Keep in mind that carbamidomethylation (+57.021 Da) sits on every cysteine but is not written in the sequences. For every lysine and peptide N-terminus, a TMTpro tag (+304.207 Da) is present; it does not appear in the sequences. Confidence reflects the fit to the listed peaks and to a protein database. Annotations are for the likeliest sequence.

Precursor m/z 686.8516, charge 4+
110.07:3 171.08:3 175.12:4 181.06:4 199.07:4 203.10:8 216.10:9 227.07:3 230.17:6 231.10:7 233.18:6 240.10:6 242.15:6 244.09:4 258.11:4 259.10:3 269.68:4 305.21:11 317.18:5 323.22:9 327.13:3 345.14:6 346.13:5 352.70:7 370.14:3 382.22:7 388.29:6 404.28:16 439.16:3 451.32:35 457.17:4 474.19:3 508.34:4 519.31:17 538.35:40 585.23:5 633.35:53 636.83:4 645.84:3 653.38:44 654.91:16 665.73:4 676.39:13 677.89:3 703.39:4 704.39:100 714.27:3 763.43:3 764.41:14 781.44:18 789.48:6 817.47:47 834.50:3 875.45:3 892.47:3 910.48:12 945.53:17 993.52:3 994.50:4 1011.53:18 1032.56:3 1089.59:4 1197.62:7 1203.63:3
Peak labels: internal-TE-CO (203.10), internal-QS (216.10), internal-TE (231.10), internal-QE-H2O (240.10), internal-LQ (242.15), internal-QD (244.09), internal-QE (258.11), internal-SGN (259.10), y2++ (269.68), whole tag (305.21), internal-SQE-H2O (327.13), internal-SQE (345.14), internal-SGNS (346.13), y4-H2O++ (382.22), b1+ (404.28), y1+ (451.32), b2+ (519.31), y2+ (538.35), b3+ (633.35), y3+ (653.38), a4+ (676.39), b4+ (704.39), y4-H2O+ (763.43), y4-NH3+ (764.41), y4+ (781.44), a5+ (789.48), b5+ (817.47), y5-H2O+ (892.47), y5+ (910.48), b6+ (945.53), y6-H2O+ (993.52), y6-NH3+ (994.50), y6+ (1011.53), b7+ (1032.56), b8+ (1089.59), y8+ (1197.62), b9+ (1203.63)
Candidate: VDNALQSGNSQESVTEQDSK (99%)
Modified residues: only the fixed ones
Intensity explained: 82%
Cleavages seen: 16 of 19
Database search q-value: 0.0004
Residues the ladder does not order: S10-E12, S13-V14

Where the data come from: The analysed material came from Homo sapiens. The digestion used trypsin. The fragmentation method was HCD, and the measurements were made on Orbitrap Exploris 480.